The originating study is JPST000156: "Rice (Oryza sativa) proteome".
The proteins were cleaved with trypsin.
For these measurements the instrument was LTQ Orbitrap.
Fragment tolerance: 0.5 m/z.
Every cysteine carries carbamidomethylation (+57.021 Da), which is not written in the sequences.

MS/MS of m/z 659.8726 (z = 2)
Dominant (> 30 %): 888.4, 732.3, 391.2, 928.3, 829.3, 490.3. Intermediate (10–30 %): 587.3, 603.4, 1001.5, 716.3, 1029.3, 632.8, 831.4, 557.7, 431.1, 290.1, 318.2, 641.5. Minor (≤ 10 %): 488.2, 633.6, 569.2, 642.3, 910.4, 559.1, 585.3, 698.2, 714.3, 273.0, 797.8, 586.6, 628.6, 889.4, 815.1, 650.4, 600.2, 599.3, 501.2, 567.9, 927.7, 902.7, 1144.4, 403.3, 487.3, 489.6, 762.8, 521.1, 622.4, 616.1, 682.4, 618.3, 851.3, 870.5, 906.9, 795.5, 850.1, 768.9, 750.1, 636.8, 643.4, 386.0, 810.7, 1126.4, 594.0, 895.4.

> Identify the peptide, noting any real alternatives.
GFLLGVELVTDR, 99%

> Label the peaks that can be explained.
y2-17: 273.0
y2 or a3: 290.1
b3: 318.2
y3: 391.2
a4: 403.3
b4: 431.1
b5: 488.2
y4: 490.3
y10^2: 557.7
b6-18: 569.2
y5-18: 585.3
b6: 587.3
y5: 603.4
b7-18: 698.2
y6-18: 714.3
b7: 716.3
y6: 732.3
b8: 829.3
y7: 831.4
y8-18: 870.5
y8: 888.4
y8 M+1: 889.4
b9-18: 910.4
b9: 928.3
y9: 1001.5
b10: 1029.3
b11-18: 1126.4
b11: 1144.4

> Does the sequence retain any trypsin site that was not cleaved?
Missed sites: 0.

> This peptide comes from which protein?
alanine--glyoxylate transaminase (OsJ_18908, B9FKR5), residues 408 to 419 (other genes whose proteins hold it: 1).

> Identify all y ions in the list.
y3, y4, y5, y6, y7, y8, y9 and y10.